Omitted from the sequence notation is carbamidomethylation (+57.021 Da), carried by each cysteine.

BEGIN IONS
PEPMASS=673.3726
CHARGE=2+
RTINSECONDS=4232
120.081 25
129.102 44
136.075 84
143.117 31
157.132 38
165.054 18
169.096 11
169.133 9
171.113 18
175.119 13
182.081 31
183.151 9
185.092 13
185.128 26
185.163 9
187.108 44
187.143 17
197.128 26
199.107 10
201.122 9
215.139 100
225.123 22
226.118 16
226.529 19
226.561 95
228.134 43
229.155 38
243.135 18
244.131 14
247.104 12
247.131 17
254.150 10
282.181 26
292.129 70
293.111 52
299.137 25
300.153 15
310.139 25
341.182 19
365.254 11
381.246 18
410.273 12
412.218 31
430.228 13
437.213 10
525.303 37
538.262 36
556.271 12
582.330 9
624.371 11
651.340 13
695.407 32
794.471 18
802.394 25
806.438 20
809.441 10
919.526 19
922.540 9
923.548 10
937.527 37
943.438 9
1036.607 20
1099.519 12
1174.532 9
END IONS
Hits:
1. ELGLDKPAIVQY (85%)
PTMs: none
Formula: C62H100N14O19
Calculated mass: 1344.7289 Da
Mass error: +1.3 ppm
Share of listed intensity explained: 40%
Order not fixed by the main ion series: E1-L2, L4-I9
Fragment matches: a2 215.139; imm(Y) 136.075; y2-18 292.129; y2-17 293.111; b9 937.527; y1 182.081; internal DKPA 412.218; internal PAI 282.181; y2 310.139; b2-18 225.123; b10 1036.607; b8-18 806.438; internal DKP 341.182; b9-18 919.526; internal PAIV 381.246; b2 243.135; b3 300.153; internal KPAI 410.273

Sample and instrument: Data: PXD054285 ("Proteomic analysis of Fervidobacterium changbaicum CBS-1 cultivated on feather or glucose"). Sample from Fervidobacterium changbaicum. The sample: strain: CBS-1; genome: CP026721. Enzyme: trypsin. Note that the instrument was Orbitrap Exploris 480.